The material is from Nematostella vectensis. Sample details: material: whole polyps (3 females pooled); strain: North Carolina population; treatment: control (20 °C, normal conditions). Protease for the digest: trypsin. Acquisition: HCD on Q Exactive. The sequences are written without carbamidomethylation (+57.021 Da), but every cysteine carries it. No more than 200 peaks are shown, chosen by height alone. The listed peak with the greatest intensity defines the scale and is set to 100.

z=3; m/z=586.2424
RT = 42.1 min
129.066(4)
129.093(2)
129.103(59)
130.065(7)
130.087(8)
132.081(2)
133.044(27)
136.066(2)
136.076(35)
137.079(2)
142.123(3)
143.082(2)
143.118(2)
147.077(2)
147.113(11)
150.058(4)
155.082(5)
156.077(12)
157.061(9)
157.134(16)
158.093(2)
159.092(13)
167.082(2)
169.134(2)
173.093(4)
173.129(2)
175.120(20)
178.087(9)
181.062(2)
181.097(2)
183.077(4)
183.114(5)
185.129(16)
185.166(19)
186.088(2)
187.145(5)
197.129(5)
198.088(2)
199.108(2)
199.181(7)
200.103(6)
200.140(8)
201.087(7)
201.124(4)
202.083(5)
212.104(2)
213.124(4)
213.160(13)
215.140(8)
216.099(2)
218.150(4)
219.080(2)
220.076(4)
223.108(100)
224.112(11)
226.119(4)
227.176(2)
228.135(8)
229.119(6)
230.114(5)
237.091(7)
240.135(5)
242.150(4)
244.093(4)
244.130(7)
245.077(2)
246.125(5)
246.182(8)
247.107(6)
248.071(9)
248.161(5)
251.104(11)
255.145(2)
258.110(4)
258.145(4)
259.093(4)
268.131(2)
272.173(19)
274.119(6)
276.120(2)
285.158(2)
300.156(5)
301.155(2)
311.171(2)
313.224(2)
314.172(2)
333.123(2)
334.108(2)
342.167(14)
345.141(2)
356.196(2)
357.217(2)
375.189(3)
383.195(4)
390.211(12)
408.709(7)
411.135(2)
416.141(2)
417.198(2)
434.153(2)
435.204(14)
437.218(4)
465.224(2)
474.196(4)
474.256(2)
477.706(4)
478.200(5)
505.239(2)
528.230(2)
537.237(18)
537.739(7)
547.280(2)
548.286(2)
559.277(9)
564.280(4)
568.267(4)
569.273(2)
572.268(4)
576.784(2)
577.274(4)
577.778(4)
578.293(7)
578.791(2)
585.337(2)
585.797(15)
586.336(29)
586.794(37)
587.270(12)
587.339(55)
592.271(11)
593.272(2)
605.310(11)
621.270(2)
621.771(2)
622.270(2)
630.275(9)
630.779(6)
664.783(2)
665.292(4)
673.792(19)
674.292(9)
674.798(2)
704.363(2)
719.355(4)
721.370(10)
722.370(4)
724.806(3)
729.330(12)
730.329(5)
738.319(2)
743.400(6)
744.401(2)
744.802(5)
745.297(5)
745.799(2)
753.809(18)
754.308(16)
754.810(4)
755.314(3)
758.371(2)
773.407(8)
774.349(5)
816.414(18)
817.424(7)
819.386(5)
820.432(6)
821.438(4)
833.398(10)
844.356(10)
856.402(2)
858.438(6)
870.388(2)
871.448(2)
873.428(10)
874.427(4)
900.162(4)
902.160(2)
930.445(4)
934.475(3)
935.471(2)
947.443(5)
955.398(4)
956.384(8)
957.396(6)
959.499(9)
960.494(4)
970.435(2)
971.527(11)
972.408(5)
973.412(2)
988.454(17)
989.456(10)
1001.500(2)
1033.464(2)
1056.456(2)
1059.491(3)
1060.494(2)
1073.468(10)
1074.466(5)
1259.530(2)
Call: SYCSWTQDHSDTNR
P(correct): 99%
Mods: only the fixed ones | Molecular formula: C71H101N23O28S | Monoisotopic mass: 1755.6907 Da | Error: +8.3 ppm | Neutral mass: 1755.705 Da | Order not fixed by the main ion series: S1-Y2, T12-N13
Marked peaks: 175.12 y1 | 390.21 y3 | 505.24 y4 | 592.27 y5 | 729.33 y6 | 844.36 y7 | 972.41 y8 | 1073.47 y9 | 537.24 y9^2 | 630.28 y10^2 | 673.79 y11^2 | 753.81 y12^2 | 251.10 b2 | 411.14 b3 | 158.09 y1-NH3 | 955.40 y8-NH3 | 477.71 y8-H2O^2 | 478.20 y8-NH3^2 | 528.23 y9-H2O^2 | 621.27 y10-H2O^2 | 664.78 y11-H2O^2 | 744.80 y12-H2O^2 | 745.30 y12-NH3^2 | 223.11 a2 | 345.14 int. TQD | 416.14 int. CSW-H2O | 434.15 int. CSW | 133.04 imm(C(cam)) | 136.08 imm(Y) | 159.09 imm(W) | 137.08 imm(Y) isotope | 224.11 a2 isotope | 537.74 y9^2 isotope | 593.27 y5 isotope | 621.77 y10-H2O^2 isotope | 622.27 y10-H2O^2 2nd isotope | 630.78 y10^2 isotope | 674.29 y11^2 isotope | 674.80 y11^2 2nd isotope | 730.33 y6 isotope | 745.80 y12-NH3^2 isotope | 754.31 y12^2 isotope | 754.81 y12^2 2nd isotope | 755.31 y12^2 3rd isotope | 973.41 y8 isotope | 1074.47 y9 isotope